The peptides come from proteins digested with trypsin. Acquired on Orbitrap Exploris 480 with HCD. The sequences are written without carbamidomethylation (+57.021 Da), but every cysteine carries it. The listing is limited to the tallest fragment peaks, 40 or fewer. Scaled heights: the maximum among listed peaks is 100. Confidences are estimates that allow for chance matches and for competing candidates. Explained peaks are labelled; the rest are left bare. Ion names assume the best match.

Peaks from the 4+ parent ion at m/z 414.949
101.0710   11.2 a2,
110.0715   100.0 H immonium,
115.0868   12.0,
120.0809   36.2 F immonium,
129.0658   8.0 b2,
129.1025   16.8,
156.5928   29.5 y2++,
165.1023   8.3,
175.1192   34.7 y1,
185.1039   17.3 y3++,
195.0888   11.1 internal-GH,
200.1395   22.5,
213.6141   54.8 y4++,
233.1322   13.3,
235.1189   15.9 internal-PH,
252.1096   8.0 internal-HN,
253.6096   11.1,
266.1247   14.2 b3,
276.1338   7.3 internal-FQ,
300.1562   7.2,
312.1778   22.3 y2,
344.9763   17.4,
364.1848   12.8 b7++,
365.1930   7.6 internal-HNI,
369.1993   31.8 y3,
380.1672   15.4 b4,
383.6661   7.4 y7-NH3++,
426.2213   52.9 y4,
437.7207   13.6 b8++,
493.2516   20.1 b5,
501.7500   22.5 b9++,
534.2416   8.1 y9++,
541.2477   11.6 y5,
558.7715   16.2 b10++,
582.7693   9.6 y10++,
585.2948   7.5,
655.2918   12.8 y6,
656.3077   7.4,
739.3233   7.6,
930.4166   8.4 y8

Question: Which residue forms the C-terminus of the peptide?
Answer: Arginine (R).

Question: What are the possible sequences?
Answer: AGHNIPHFQNDGGHR
Confidence: very strong, 99%

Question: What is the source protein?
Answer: Zinc finger CHCC-type domain-containing protein (RL2207, Q1MH68, Rhizobium johnstonii), residues 2 to 16 (shared; other genes: 3).

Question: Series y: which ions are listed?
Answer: y1, y2, y3, y4, y5, y6, y8, y9 and y10.

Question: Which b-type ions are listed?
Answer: b2, b3, b4, b5, b7, b8, b9 and b10.

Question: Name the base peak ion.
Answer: The ion observed at m/z 110.0715 is H immonium. It represents the immonium ion of histidine.